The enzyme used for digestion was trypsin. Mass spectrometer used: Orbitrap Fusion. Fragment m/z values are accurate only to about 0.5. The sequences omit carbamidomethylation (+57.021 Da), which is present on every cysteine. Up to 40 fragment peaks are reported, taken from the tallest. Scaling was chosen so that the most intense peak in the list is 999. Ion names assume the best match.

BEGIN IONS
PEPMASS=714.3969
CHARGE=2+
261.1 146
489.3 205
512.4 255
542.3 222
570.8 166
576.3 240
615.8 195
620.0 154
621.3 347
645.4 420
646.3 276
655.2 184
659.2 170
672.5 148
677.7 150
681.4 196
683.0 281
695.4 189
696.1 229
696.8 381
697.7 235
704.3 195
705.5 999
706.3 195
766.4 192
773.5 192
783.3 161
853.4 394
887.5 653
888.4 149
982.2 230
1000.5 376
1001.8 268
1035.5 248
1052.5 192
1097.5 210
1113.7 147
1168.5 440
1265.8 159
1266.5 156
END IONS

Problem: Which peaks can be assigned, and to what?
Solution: 489.3 = y5, 645.4 = y7 +GV, 773.5 = y8 +Q, 887.5 = y9 +N, 1000.5 = y10 +I, 1113.7 = y11 +I, 621.3 = y12(2+) +Q, 655.2 = b6, 783.3 = b7 +Q, 1052.5 = b10 +GVL, 766.4 = b7-17, 1035.5 = b10-17, 705.5 = p-18(2+), 888.4 = y9+i

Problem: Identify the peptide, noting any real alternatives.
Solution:
1. GEQIINQGVLGTAK - secure, 99%

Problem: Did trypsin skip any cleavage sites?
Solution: No missed sites.